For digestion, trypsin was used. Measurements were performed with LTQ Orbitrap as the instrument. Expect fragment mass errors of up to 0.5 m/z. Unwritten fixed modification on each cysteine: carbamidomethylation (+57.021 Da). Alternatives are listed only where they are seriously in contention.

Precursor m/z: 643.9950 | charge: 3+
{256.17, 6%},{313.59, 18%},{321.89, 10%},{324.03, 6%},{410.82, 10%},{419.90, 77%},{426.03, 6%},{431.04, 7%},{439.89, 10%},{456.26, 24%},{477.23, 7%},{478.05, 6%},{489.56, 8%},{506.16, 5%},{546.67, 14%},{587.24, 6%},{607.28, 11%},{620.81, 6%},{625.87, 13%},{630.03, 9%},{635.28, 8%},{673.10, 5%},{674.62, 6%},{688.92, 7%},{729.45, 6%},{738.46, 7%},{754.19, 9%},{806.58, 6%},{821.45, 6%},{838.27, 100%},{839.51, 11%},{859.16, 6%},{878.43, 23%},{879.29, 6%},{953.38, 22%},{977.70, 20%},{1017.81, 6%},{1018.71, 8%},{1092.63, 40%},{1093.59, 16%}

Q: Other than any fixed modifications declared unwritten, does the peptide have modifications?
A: Negative.

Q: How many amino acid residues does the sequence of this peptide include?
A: Number of residues: 17.

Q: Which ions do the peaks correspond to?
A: 456.26 y4; 321.89 y5++; 953.38 y8; 477.23 y8++; 754.19 y13++; 256.17 b2; 587.24 b5; 439.89 b8++; 977.70 b9; 489.56 b9++; 1092.63 b10; 806.58 b14++; 419.90 y11+++ or y7++; 546.67 b10++ or y10-H2O++; 838.27 y7 or y15++; 878.43 b8 or b16++; 1093.59 b10 13C

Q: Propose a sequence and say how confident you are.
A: VRPAYSFGVDPVWHGSR
Conf.: 99%